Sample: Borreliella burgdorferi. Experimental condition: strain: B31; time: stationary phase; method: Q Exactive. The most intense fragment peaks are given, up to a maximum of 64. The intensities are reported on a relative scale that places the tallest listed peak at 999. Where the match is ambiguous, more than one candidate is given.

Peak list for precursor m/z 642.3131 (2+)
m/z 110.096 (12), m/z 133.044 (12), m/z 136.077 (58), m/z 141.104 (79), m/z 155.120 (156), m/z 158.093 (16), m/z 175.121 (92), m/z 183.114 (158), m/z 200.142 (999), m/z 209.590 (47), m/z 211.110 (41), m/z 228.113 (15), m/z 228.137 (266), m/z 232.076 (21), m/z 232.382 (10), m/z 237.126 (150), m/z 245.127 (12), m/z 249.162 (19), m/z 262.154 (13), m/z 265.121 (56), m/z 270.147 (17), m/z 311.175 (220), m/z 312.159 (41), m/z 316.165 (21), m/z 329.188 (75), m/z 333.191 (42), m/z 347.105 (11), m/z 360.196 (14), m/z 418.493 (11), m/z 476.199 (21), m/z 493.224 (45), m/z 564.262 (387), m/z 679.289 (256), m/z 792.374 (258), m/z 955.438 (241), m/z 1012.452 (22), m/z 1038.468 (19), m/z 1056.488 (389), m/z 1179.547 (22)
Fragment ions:
175.121 y1
262.154 y2
333.191 y3
493.224 y4
564.262 y5
679.289 y6
792.374 y7
955.438 y8
1056.488 y9
228.137 b2
329.188 b3
158.093 y1-NH3
245.127 y2-NH3
316.165 y3-NH3
476.199 y4-NH3
211.110 b2-NH3
311.175 b3-H2O
312.159 b3-NH3
200.142 a2
232.076 int AC(+57.02)
237.126 int TY-CO
265.121 int TY
347.105 int DAC(+57.02)
133.044 Imm-C(cam)
136.077 Imm-Y
Suggested sequence: NITYIDAC(+57.02)ASR
Confidence: confident
Modifications: carbamidomethylation on C8
Theoretical neutral mass: 1282.5976 Da
Precursor mass error: +10.9 ppm
Explained intensity: 86%
Backbone bonds with an ion: 9 of 10
Neutral mass: 1282.612 Da
Residues whose order the peaks leave open: N1-I2